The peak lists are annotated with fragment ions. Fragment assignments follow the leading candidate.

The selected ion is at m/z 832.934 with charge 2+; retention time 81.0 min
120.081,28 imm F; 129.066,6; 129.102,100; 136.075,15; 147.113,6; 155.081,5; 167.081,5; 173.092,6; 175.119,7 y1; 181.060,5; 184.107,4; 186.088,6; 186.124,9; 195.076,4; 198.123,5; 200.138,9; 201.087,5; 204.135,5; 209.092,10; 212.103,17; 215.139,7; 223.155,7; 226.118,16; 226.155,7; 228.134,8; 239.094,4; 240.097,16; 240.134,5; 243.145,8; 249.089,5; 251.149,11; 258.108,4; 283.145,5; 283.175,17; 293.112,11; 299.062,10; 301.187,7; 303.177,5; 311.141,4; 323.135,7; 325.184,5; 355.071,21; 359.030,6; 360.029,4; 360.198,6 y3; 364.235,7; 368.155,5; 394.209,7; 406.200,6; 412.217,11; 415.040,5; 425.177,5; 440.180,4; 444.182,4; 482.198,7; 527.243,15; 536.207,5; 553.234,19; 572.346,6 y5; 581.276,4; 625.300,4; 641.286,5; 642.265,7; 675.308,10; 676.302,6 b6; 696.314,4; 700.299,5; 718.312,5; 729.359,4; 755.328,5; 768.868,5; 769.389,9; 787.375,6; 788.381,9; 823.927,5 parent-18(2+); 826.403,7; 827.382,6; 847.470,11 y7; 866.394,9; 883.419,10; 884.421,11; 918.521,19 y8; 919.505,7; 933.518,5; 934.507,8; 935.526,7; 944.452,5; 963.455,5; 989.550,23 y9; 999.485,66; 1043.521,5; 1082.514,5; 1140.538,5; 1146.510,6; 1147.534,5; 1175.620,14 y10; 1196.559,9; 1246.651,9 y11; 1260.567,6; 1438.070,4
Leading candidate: VATM(ox)AWAAFQVLANR
Confidence: 90%
Modifications: oxidation on M4 | Elemental formula: C75H117N21O20S | Calculated monoisotopic mass: 1663.8504 Da | Share of listed intensity explained: 14% | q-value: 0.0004 | From protein: HECT domain E3 ubiquitin protein ligase 4 (Hectd4, E9Q2E4) | Residues: 1742-1756 | Residues the ladder does not order: V1-M4, F9-Q10, V11-L12, A13-N14

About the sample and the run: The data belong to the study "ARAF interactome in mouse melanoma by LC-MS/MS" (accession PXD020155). Derived from Mus musculus. The sample: strain: NRAS-mutated mouse melanoma cells; material: cultured melanoma cells; medium: HAM F-12 with 10% fetal bovine serum; extract: anti-ARAF immunoprecipitation, on-bead tryptic digest. Protease for the digest: trypsin. MS/MS on Q Exactive HF-X, fragmentation by HCD.